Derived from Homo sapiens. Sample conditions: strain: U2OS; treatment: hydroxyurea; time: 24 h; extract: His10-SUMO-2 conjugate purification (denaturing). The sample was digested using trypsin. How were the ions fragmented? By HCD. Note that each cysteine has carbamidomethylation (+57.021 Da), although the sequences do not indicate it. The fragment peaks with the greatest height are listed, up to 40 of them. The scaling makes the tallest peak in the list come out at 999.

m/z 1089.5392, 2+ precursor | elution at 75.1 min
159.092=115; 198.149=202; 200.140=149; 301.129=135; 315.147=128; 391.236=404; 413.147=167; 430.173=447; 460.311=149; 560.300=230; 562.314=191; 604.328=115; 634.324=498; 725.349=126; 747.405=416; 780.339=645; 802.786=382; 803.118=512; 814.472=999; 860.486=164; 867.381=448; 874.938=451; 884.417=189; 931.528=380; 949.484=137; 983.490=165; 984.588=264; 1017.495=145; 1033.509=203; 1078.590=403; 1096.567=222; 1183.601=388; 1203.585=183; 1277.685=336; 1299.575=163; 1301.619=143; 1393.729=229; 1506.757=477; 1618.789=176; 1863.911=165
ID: WQDIQNDAQFAIINEPFK selected as M+1 90%
PTMs: none
Molecular formula: C100H145N25O30
Monoisotopic mass: 2176.0589 Da
Backbone bonds with an ion: 10 of 17
From protein: Chromodomain-helicase-DNA-binding protein 3 (CHD3, Q12873)
Residues the ladder does not order: W1-Q2, I4-Q5, N6-D7, A8-Q9, N14-E15, P16-K18
Identified fragments:
391.236: y3
634.324: y5
747.405: y6
860.486: y7
931.528: y8
1078.590: y9
1277.685: y11
1506.757: y13
315.147: b2
430.173: b3
413.147: b3-NH3
1299.575: b11-H2O
159.092: immonium W